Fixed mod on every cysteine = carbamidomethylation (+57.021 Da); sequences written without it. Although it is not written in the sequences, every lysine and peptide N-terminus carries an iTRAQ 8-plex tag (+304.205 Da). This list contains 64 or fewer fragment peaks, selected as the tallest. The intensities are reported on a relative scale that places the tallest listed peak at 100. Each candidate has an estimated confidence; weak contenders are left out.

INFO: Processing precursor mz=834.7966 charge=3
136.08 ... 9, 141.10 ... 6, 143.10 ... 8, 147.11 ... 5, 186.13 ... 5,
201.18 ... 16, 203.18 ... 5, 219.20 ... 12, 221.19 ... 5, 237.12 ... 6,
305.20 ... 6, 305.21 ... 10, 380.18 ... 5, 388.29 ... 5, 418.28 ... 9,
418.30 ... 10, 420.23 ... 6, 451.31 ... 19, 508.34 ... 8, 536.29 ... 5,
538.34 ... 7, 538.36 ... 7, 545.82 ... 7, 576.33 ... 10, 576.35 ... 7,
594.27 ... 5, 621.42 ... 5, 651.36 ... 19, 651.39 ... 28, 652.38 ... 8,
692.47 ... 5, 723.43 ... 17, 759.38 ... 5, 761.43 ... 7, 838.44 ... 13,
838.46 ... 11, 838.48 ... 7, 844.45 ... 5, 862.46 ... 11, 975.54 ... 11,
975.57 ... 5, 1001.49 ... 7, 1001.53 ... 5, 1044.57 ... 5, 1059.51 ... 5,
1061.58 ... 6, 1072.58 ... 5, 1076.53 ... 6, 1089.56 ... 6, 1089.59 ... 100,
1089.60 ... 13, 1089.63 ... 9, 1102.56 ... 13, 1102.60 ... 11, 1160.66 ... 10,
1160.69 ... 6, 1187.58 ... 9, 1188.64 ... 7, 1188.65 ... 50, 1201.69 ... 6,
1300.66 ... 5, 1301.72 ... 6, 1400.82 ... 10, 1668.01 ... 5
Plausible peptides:
  RDGQTLNVLVTYDANSK | 99%
Modifications: only the fixed ones | Theoretical neutral mass: 2501.3699 Da | Share of listed intensity explained: 40% | Bonds covered: 14 of 16 | Measured neutral mass: 2501.368 Da | Residues whose order the peaks leave open: R1-D2, G3-Q4
Identified fragments: immonium Y at 136.08; tag ion at 305.21; y1+ at 451.31; b7-H2O++ at 536.29; y2+ at 538.36; b2+ at 576.33; b9++ at 651.39; y3+ at 652.38; y4+ at 723.43; b4+ at 761.43; y5+ at 838.46; b5-H2O+ at 844.45; b5+ at 862.46; b6+ at 975.54; y6+ at 1001.53; b7-NH3+ at 1072.58; b7+ at 1089.60; y7+ at 1102.56; a8+ at 1160.66; b8+ at 1188.65; b9+ at 1301.72; b10+ at 1400.82

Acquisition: Material from Arachis hypogaea was analysed. Recorded for this sample: run type: fraction series; material: shell; extract: high-pH reversed-phase peptide fraction; itraq channels: mixed treatment conditions. Protein digestion was performed with trypsin. Instrument used: TripleTOF 5600.